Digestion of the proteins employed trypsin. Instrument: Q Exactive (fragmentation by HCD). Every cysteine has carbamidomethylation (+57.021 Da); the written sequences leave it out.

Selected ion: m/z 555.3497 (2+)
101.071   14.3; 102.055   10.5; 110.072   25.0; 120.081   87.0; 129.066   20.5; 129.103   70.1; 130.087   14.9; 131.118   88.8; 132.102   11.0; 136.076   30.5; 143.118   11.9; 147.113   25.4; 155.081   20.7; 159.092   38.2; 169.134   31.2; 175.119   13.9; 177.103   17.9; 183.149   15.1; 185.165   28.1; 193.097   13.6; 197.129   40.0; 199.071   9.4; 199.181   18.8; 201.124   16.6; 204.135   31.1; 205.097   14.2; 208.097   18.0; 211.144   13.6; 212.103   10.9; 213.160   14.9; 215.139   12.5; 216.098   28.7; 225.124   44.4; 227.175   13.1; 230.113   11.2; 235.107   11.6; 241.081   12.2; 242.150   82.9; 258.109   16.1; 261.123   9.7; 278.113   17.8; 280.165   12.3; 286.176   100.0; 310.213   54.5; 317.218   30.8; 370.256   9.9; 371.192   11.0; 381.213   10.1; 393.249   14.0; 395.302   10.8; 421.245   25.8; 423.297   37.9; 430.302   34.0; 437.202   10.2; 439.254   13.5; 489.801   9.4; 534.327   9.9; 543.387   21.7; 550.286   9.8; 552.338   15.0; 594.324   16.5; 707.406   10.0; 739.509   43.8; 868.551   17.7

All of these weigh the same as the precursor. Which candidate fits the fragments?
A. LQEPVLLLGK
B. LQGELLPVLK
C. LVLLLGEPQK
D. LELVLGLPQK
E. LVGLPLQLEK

Answer: A
Matched fragment ions of the b and y series: 10 for A, 3 for B, 2 for C, 1 for D and 2 for E.

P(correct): 0.99
What each peak is:
y1 147.11
y2 204.14
y3 317.22
y4 430.30
y5 543.39
y7 739.51
y7²⁺ 370.26
y8 868.55
b2 242.15
b3 371.19
y1-H2O 129.10
y1-NH3 130.09
y9-H2O²⁺ 489.80
b2-NH3 225.12
b5-NH3 550.29
int. PVL 310.21
int. PVLL 423.30
int. EPVL 439.25
imm Q 101.07
imm E 102.06